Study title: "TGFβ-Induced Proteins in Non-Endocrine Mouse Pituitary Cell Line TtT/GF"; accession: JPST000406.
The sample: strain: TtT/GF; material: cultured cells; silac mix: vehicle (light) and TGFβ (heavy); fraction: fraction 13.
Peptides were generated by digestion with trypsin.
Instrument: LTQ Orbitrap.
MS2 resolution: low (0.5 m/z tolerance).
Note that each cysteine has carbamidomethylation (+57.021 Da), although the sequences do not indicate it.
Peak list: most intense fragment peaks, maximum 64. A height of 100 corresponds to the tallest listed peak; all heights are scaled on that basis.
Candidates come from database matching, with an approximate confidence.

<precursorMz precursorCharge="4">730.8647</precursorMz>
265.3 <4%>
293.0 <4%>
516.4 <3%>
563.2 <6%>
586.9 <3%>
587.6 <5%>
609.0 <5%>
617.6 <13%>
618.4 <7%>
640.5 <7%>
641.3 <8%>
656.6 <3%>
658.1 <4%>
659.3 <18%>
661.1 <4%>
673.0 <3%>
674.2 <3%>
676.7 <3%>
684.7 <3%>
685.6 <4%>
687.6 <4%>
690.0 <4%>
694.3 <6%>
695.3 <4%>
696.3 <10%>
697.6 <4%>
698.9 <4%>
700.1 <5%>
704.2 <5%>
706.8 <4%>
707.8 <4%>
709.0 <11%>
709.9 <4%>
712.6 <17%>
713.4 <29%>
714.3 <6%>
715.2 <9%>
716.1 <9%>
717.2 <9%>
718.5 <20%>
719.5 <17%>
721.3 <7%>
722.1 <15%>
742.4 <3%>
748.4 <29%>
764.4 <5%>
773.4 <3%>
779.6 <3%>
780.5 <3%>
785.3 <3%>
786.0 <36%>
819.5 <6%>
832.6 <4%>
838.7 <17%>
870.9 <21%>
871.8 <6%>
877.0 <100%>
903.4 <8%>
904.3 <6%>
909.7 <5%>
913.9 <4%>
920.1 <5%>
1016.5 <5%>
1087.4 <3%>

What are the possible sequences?
YEDGTISSNATHVEHPLCPPK[Label:13C(6)]PGFVR[Label:13C(6)]
Match confidence: 0.90
Also possible: none

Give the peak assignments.
877.0 = y24+++; 786.0 = y21+++; 748.4 = b7-H2O or y20+++; 838.7 = y23+++; 709.0 = y12++; 715.2 = y6; 909.7 = y8; 293.0 = b2; 773.4 = y13++